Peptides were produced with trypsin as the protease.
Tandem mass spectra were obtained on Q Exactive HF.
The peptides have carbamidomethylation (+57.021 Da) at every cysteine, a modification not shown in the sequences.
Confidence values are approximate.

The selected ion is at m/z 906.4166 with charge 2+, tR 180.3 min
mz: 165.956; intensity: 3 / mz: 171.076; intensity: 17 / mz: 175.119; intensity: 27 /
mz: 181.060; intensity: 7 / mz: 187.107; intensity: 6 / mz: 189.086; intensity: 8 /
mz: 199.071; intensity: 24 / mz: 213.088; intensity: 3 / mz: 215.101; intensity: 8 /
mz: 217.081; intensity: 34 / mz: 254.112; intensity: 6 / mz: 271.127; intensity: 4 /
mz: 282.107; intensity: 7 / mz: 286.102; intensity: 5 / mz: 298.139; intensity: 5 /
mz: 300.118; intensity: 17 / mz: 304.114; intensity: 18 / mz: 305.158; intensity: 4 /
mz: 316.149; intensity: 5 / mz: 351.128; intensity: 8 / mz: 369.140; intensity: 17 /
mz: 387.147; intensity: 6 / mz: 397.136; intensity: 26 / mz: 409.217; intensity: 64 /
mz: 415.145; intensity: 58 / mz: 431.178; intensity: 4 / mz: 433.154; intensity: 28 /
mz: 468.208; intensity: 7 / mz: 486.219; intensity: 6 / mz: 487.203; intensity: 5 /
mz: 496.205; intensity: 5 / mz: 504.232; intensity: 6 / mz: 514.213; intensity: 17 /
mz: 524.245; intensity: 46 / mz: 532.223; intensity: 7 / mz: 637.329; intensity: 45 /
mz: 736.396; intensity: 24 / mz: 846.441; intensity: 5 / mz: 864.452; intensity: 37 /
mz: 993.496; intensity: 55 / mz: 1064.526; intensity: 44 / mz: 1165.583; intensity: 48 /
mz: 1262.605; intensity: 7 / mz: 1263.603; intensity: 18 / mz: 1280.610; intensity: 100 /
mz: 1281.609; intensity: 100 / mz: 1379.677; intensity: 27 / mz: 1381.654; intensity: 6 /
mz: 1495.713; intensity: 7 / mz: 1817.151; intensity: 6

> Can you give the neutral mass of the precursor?
Neutral mass = 2 × (m/z − 1.00728) = 1810.819 Da.

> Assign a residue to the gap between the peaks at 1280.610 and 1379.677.
A gap of 99.067 fits valine (V), residue mass 99.068.

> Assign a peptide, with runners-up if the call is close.
ESTDVDTAEQVIDSFR
Confidence in the match: firm, 99%

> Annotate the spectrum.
[(175.12, "y1"), (409.22, "y3"), (524.25, "y4"), (637.33, "y5"), (736.40, "y6"), (864.45, "y7"), (993.50, "y8"), (1064.53, "y9"), (1165.58, "y10"), (1280.61, "y11"), (1379.68, "y12"), (217.08, "b2"), (433.15, "b4"), (532.22, "b5"), (305.16, "y2-NH3"), (846.44, "y7-H2O"), (1262.61, "y11-H2O"), (199.07, "b2-H2O"), (300.12, "b3-H2O"), (415.15, "b4-H2O"), (514.21, "b5-H2O"), (189.09, "a2"), (504.23, "a5"), (187.11, "int. DV-CO"), (215.10, "int. DV"), (286.10, "int. STD-H2O"), (298.14, "int. TDV-H2O"), (304.11, "int. STD"), (316.15, "int. TDV"), (431.18, "int. TDVD"), (1281.61, "y11 13C")]

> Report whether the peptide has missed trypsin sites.
The peptide contains none.

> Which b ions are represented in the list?
b2, b4 and b5.